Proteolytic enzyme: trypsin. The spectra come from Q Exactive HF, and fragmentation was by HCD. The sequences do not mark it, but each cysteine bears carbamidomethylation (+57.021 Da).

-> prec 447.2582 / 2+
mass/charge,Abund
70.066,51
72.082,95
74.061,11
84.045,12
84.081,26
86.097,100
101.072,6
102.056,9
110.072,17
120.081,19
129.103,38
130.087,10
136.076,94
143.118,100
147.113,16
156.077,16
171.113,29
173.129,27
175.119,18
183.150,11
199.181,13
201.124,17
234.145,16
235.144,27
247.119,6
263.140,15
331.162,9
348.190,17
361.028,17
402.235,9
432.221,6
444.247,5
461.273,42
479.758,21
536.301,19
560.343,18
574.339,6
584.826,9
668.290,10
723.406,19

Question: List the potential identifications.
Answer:
1. AVYVLNSK (confidence 0.99)

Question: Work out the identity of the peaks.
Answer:
147.113 y1 +K
234.145 y2 +S
348.190 y3 +N
461.273 y4 +L
560.343 y5 +V
723.406 y6 +Y
171.113 b2 +AV
129.103 y1-H2O
130.087 y1-NH3
331.162 y3-NH3
444.247 y4-NH3
143.118 a2
235.144 int(VY-CO)
263.140 int(VY)
72.082 Imm-V
84.081 Imm-K-NH3
86.097 Imm-L/I
136.076 Imm-Y